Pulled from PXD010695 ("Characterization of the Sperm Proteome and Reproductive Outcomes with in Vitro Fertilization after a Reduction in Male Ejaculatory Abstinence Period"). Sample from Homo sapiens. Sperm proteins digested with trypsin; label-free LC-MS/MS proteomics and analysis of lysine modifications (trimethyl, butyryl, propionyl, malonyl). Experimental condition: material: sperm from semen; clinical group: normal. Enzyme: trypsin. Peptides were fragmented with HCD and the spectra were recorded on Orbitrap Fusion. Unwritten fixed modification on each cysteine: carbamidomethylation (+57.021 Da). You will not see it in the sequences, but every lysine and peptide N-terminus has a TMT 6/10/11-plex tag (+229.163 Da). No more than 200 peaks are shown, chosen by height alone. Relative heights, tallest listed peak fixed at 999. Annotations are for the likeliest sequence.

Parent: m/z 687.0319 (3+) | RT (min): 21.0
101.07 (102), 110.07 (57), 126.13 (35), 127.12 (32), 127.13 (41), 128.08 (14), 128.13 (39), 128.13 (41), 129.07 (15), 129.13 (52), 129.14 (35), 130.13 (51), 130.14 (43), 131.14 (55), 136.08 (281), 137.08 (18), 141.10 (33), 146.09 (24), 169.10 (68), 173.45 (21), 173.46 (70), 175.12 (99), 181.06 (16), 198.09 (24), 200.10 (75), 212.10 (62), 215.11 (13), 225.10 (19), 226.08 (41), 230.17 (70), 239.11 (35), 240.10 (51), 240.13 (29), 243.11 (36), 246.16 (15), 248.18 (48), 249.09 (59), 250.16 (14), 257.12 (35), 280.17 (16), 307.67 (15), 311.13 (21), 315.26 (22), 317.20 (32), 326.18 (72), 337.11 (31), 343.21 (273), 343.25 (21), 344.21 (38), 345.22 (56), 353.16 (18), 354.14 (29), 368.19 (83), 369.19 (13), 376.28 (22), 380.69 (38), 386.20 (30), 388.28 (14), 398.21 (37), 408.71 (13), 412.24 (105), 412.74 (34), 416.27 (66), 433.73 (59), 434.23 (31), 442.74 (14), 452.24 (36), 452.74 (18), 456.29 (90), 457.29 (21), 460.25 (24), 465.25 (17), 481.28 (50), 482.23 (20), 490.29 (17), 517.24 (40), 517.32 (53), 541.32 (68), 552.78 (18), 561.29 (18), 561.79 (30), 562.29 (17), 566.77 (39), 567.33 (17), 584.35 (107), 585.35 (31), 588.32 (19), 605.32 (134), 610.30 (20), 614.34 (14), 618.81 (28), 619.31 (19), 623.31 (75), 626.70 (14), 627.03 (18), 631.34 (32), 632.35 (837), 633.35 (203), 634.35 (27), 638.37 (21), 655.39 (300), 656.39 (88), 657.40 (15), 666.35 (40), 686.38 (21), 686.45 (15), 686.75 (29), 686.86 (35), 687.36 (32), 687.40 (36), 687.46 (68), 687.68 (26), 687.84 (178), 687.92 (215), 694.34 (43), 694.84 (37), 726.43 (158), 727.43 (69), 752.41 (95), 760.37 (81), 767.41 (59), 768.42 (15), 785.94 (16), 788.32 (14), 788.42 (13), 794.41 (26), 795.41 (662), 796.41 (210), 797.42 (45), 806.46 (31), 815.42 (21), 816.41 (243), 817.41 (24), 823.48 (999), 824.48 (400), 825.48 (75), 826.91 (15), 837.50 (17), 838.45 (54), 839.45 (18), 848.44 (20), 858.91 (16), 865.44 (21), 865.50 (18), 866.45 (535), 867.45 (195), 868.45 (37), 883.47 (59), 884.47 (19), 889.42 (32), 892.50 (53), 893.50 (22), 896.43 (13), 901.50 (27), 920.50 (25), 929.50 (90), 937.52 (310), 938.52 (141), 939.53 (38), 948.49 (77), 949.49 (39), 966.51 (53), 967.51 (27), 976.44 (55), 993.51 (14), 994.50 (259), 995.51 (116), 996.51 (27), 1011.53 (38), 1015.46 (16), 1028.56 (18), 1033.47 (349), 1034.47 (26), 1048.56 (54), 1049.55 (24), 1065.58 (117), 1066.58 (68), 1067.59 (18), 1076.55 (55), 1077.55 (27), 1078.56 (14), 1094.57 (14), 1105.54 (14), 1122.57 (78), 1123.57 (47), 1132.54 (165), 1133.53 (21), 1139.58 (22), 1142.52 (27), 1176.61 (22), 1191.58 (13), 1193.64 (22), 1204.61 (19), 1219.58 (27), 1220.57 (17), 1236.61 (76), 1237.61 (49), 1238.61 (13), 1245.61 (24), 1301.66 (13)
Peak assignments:
175.12,y1
246.16,y2
343.21,y3
456.29,y4
584.35,y5
655.39,y6
726.43,y7
823.48,y8
412.24,y8²⁺
937.52,y9
1065.58,y10
1193.64,y11
317.20,b1
416.27,b2
517.32,b3
632.35,b4
795.41,b5
866.45,b6
994.50,b7
1122.57,b8
1236.61,b9
326.18,y3-NH3
567.33,y5-NH3
806.46,y8-NH3
920.50,y9-NH3
1048.56,y10-NH3
1176.61,y11-NH3
614.34,b4-H2O
848.44,b6-H2O
1105.54,b8-NH3
1219.58,b9-NH3
388.28,a2
767.41,a5
838.45,a6
966.51,a7
1094.57,a8
141.10,internal-PA-CO
169.10,internal-PA
200.10,internal-AQ
212.10,internal-NP
215.11,internal-QN-CO
240.13,internal-PAA
243.11,internal-QN
257.12,internal-QQ
368.19,internal-PAAQ
481.28,internal-PAAQI
101.07,immonium Q
136.08,immonium Y
230.17,whole tag
126.13,reporter
127.12,reporter
127.13,reporter
128.13,reporter
128.13,reporter
129.13,reporter
129.14,reporter
130.13,reporter
130.14,reporter
131.14,reporter
137.08,immonium Y M+1
344.21,y3 M+1
369.19,internal-PAAQ M+1
412.74,y8²⁺ M+1
457.29,y4 M+1
585.35,y5 M+1
633.35,b4 M+1
634.35,b4 M+2
656.39,y6 M+1
657.40,y6 M+2
727.43,y7 M+1
768.42,a5 M+1
796.41,b5 M+1
797.42,b5 M+2
824.48,y8 M+1
825.48,y8 M+2
839.45,a6 M+1
867.45,b6 M+1
868.45,b6 M+2
938.52,y9 M+1
939.53,y9 M+2
967.51,a7 M+1
995.51,b7 M+1
996.51,b7 M+2
1049.55,y10-NH3 M+1
1066.58,y10 M+1
1067.59,y10 M+2
1123.57,b8 M+1
1237.61,b9 M+1
1238.61,b9 M+2
First choice: SVTDYAQQNPAAQIPAR (0.99)
Molecular formula: C86[13C]4H144N25[15N]O29 | Intensity explained: 67% | Backbone bonds with an ion: 16 of 16 | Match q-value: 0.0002 | Protein: Isoform 6 of Unconventional myosin-VI (MYO6, Q9UM54-6) | Location: 1142-1158 | Observed mass: 2058.074 Da | Stretches of unproven order: none